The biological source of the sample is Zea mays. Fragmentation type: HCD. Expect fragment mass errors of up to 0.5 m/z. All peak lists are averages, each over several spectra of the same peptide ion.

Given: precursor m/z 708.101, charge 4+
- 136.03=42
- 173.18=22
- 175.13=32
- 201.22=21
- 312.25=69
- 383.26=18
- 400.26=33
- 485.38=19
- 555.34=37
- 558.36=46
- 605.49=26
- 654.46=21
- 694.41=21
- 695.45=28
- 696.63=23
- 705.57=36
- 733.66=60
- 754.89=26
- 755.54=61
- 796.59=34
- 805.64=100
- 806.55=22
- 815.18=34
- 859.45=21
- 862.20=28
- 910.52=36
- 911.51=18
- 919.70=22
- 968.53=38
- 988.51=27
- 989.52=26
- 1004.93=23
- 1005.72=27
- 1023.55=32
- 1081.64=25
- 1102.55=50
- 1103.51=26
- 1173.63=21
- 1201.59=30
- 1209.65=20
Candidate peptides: {"LPRFDDDENVYPSSIINVTVGADHR": "99%"}
PTMs: none | Chemical formula: C123H189N35O42 | Calculated monoisotopic mass: 2828.3729 Da | Explained intensity: 46%
Fragment ions: Y immonium 136.03; y1 175.13; y2 312.25; y5 555.34; y6 654.46; y14^2+ 733.66; y7 755.54; y15^2+ 815.18; b7 859.45; y9 968.53; b8 988.51; y10 1081.64; b9 1102.55; b9 isotope 1103.51; a10 1173.63; b10 1201.59